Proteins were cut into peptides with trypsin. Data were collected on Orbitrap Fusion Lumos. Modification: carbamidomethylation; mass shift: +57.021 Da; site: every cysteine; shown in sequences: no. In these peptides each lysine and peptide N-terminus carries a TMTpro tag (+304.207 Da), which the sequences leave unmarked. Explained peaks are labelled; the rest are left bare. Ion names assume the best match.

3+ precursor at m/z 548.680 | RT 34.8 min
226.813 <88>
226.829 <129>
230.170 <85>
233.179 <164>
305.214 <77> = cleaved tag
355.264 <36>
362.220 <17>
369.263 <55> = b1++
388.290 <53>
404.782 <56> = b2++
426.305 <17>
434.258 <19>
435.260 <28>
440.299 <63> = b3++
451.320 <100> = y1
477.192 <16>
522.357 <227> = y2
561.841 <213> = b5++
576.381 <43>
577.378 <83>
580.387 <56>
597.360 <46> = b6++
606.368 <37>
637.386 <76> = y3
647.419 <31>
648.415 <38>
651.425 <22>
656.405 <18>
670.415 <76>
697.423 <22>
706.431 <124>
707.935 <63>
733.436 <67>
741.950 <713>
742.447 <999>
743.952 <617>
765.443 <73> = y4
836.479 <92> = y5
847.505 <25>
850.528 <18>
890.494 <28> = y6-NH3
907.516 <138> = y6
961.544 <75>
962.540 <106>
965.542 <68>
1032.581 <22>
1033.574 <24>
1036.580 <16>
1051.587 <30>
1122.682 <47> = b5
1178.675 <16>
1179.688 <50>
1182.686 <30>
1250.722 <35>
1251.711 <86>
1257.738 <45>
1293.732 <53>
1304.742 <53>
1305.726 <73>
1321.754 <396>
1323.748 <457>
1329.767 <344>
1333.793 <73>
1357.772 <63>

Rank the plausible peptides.
KAAQDAK
How sure: confident

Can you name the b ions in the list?
b1, b2, b3, b5 and b6.

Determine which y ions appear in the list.
y1, y2, y3, y4, y5 and y6.

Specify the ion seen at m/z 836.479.
Identity of m/z 836.479: y5 - the last 5 residues (AQDAK), charge 1+.

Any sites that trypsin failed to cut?
The missed-cleavage count is 1, with no cut after K1.